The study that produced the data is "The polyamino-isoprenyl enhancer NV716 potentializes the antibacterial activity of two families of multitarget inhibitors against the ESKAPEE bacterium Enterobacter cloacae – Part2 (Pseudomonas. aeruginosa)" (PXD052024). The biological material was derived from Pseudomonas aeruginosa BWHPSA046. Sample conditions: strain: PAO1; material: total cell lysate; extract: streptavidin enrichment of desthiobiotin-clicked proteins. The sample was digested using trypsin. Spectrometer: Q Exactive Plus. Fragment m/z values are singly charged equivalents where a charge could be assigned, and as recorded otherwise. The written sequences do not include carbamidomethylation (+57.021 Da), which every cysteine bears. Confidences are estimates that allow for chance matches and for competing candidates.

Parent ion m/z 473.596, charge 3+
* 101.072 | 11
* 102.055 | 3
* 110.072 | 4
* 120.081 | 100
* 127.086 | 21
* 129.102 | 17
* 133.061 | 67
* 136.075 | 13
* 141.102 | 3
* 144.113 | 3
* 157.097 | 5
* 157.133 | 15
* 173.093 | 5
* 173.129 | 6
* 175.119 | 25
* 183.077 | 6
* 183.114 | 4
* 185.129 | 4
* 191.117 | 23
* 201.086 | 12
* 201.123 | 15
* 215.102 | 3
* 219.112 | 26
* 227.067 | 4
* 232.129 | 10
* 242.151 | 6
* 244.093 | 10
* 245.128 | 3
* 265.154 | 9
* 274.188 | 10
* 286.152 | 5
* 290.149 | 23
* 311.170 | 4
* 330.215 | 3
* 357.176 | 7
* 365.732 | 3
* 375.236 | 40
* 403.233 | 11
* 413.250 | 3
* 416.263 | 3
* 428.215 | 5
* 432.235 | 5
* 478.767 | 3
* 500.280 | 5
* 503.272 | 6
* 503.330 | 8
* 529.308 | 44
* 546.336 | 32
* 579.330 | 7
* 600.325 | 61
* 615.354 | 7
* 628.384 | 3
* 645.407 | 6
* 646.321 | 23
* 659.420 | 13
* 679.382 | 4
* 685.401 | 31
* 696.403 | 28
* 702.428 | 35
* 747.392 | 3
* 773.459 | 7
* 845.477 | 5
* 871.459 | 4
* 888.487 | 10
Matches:
* FAALQDAGVK(+43.01)TVR | 90%
Chemical formula: C62H103N19O19 | Calculated mass: 1417.7678 Da | Intensity explained: 63% | Bonds covered: 11 of 12 | Protein: Succinate--CoA ligase [ADP-forming] subunit alpha (sucD, Q51567) | Taxon: Pseudomonas aeruginosa
Fragment matches:
* 101.072 | 11 "Q immonium"
* 102.055 | 3 "n/a"
* 110.072 | 4 "n/a"
* 120.081 | 100 "F immonium"
* 127.086 | 21 "n/a"
* 129.102 | 17 "int. GV-CO"
* 133.061 | 67 "n/a"
* 136.075 | 13 "n/a"
* 141.102 | 3 "n/a"
* 144.113 | 3 "n/a"
* 157.097 | 5 "int. GV"
* 157.133 | 15 "int. AL-CO"
* 173.093 | 5 "n/a"
* 173.129 | 6 "int. TV-CO"
* 175.119 | 25 "y1"
* 183.077 | 6 "n/a"
* 183.114 | 4 "int. TV-H2O"
* 185.129 | 4 "int. AL"
* 191.117 | 23 "a2"
* 201.086 | 12 "n/a"
* 201.123 | 15 "int. TV"
* 215.102 | 3 "n/a"
* 219.112 | 26 "b2"
* 227.067 | 4 "n/a"
* 232.129 | 10 "n/a"
* 242.151 | 6 "int. LQ"
* 244.093 | 10 "int. QD"
* 245.128 | 3 "n/a"
* 265.154 | 9 "y4-NH3++"
* 274.188 | 10 "y2"
* 286.152 | 5 "n/a"
* 290.149 | 23 "b3"
* 311.170 | 4 "n/a"
* 330.215 | 3 "n/a"
* 357.176 | 7 "int. LQD"
* 365.732 | 3 "n/a"
* 375.236 | 40 "y3"
* 403.233 | 11 "b4"
* 413.250 | 3 "n/a"
* 416.263 | 3 "n/a"
* 428.215 | 5 "int. ALQD"
* 432.235 | 5 "n/a"
* 478.767 | 3 "n/a"
* 500.280 | 5 "n/a"
* 503.272 | 6 "n/a"
* 503.330 | 8 "n/a"
* 529.308 | 44 "y4-NH3"
* 546.336 | 32 "y4"
* 579.330 | 7 "n/a"
* 600.325 | 61 "n/a"
* 615.354 | 7 "n/a"
* 628.384 | 3 "y5-NH3"
* 645.407 | 6 "y5"
* 646.321 | 23 "b6"
* 659.420 | 13 "n/a"
* 679.382 | 4 "n/a"
* 685.401 | 31 "y6-NH3"
* 696.403 | 28 "n/a"
* 702.428 | 35 "y6"
* 747.392 | 3 "n/a"
* 773.459 | 7 "y7"
* 845.477 | 5 "n/a"
* 871.459 | 4 "y8-NH3"
* 888.487 | 10 "y8"